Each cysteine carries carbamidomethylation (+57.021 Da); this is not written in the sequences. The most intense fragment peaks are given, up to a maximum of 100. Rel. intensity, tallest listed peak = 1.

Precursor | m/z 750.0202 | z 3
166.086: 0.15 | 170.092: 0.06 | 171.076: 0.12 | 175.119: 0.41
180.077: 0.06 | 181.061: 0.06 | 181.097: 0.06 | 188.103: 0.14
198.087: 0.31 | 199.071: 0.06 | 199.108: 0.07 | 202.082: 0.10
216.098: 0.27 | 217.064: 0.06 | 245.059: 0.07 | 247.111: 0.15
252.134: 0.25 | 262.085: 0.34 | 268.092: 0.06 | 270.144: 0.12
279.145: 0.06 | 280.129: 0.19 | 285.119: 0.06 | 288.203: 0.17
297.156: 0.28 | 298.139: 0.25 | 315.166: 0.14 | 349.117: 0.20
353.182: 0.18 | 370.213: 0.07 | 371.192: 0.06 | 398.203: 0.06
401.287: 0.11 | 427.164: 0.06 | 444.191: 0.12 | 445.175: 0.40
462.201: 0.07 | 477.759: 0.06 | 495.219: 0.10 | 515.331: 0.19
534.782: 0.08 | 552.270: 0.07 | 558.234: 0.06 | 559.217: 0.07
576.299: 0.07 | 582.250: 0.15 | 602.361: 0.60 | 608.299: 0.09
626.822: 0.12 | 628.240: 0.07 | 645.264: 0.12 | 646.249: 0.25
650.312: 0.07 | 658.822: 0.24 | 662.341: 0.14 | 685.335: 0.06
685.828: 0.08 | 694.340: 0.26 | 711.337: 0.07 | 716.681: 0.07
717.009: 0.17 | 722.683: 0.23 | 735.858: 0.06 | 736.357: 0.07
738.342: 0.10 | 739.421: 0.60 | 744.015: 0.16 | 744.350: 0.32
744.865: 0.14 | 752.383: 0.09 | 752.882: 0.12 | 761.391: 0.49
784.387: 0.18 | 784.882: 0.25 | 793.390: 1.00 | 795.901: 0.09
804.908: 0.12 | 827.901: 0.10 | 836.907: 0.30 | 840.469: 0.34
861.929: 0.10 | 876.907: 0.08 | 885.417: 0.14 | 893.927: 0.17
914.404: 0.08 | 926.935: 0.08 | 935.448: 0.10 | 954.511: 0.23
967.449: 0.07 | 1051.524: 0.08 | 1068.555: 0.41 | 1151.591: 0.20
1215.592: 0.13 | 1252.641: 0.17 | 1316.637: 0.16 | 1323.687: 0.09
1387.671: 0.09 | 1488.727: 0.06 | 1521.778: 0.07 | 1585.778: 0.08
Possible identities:
- QSVM[Oxidation]NSPTATM[Oxidation]NNTHSNILR: very strong
PTMs: oxidation on M4 and oxidation on M11
Chemical formula: C89H150N30O34S2
Mass error: +0.7 ppm
Intensity explained: 83%
Protein match: Glutamate receptor ionotropic, NMDA 2B (Grin2b, Q01097)
Protein positions: 881-900
Organism: Mus musculus
Observed mass: 2247.039 Da
Residues whose order the peaks leave open: Q1-S2
Peaks accounted for: 175.12 is y1, 288.20 is y2, 401.29 is y3, 515.33 is y4, 602.36 is y5, 739.42 is y6, 370.21 is y6++, 840.47 is y7, 954.51 is y8, 477.76 is y8++, 1068.56 is y9, 534.78 is y9++, 1215.59 is y10, 608.30 is y10++, 1316.64 is y11, 658.82 is y11++, 1387.67 is y12, 694.34 is y12++, 1488.73 is y13, 744.87 is y13++, 1585.78 is y14, 793.39 is y14++, 836.91 is y15++, 893.93 is y16++, 967.45 is y17++, 216.10 is b2, 315.17 is b3, 462.20 is b4, 1051.52 is y9-NH3, 1151.59 is y10-CH4SO, 576.30 is y10-CH4SO++, 1252.64 is y11-CH4SO, 626.82 is y11-CH4SO++, 650.31 is y11-NH3++, 662.34 is y12-CH4SO++, 685.34 is y12-H2O++, 685.83 is y12-NH3++, 735.86 is y13-H2O++, 736.36 is y13-NH3++, 1521.78 is y14-CH4SO, 761.39 is y14-CH4SO++, 784.39 is y14-H2O++, 784.88 is y14-NH3++, 804.91 is y15-CH4SO++, 827.90 is y15-H2O++, 861.93 is y16-CH4SO++, 885.42 is y16-NH3++, 935.45 is y17-CH4SO++, 198.09 is b2-H2O, 199.07 is b2-NH3, 297.16 is b3-H2O, 298.14 is b3-NH3, 398.20 is b4-CH4SO, 444.19 is b4-H2O, 445.18 is b4-NH3, 558.23 is b5-H2O, 559.22 is b5-NH3, 645.26 is b6-H2O, 646.25 is b6-NH3, 914.40 is b9-H2O, 188.10 is a2, 744.02 is precursor-H2O+++, 744.35 is precursor-NH3+++, 181.10 is int PT-H2O, 199.11 is int PT, 202.08 is int NS, 247.11 is int VM[Oxidation], 252.13 is int PTA-H2O, 262.09 is int M[Oxidation]N, 270.14 is int PTA, 349.12 is int M[Oxidation]NS, 371.19 is int PTAT

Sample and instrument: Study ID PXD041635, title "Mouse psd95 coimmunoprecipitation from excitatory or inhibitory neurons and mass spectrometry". The sample comes from Mus musculus. The sample: genotype: PSD95-GFP knock-in, Cre in vGAT inhibitory neurons; neuron type: inhibitory; extract: GFP nanobody pull-down of PSD95 complexes. The proteins underwent trypsin digestion. Fragmentation by HCD; spectra measured on LTQ.